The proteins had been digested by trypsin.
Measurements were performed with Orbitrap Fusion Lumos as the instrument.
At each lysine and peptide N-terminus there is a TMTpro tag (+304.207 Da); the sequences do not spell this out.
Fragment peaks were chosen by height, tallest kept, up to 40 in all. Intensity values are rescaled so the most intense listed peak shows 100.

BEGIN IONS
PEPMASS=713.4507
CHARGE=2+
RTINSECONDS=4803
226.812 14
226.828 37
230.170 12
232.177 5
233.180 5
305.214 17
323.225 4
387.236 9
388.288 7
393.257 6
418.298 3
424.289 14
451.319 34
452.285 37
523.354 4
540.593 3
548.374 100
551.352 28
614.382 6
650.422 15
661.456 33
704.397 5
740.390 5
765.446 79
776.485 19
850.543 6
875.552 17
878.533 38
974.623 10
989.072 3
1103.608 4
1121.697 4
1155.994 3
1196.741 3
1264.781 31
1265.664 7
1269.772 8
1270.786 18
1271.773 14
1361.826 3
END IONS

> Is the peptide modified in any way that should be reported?
No modifications to list.

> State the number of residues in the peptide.
The peptide is 7 residues long.

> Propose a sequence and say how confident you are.
FVVDLPK 99%

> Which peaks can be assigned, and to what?
ion	m/z
y1	451.319
y2	548.374
y3	661.456
y4	776.485
y5	875.552
y6	974.623
b1	452.285
b2	551.352
b3	650.422
b4	765.446
b5	878.533
a1	424.289
a2	523.354
a5	850.543
tag ion	305.214

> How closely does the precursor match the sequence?
Theoretical m/z 713.4517; mass error -1.4 ppm.

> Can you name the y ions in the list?
y1, y2, y3, y4, y5 and y6.

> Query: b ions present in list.
b1, b2, b3, b4 and b5.

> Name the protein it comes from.
Small ribosomal subunit protein uS2 (rpsB, Q6MGY6), residues 162 to 168.